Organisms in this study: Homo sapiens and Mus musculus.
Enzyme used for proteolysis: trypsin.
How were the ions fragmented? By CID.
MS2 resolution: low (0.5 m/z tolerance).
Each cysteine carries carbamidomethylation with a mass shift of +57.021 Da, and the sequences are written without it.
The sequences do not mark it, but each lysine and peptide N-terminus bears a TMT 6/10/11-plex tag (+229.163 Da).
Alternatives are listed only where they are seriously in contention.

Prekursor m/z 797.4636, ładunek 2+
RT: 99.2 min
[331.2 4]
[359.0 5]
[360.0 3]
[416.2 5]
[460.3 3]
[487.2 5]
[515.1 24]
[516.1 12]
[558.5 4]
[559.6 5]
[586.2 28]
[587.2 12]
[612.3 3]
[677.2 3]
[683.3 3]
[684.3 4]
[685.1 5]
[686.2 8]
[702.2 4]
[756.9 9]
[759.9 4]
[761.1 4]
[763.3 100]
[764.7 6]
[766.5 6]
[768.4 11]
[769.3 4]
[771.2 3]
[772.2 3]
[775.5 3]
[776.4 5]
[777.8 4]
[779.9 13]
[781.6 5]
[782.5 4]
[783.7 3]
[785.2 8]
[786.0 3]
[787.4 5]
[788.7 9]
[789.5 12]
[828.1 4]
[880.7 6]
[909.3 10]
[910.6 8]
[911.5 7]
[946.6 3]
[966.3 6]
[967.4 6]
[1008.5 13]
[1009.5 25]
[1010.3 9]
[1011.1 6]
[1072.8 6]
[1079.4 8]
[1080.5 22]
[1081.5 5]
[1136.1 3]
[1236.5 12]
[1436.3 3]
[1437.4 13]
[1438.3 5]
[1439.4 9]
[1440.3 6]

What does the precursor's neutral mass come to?
1592.913 Da [(m/z − 1.00728) × 2].

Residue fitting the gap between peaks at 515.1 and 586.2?
The interval measures 71.1 and matches alanine (A), residue mass 71.0.

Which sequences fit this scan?
EGVAPLLGPASPTR
Conf.: firm
Other possibilities: none

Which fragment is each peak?
y4 460.3
y7 685.1
y10 1008.5
y11 1079.4
b1 359.0
b2 416.2
b3 515.1
b4 586.2
b5 683.3
b7 909.3
b8 966.3
a1 331.2
a3 487.2
a6 768.4
b4 isotope 587.2

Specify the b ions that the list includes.
b1, b2, b3, b4, b5, b7 and b8.

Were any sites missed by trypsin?
None.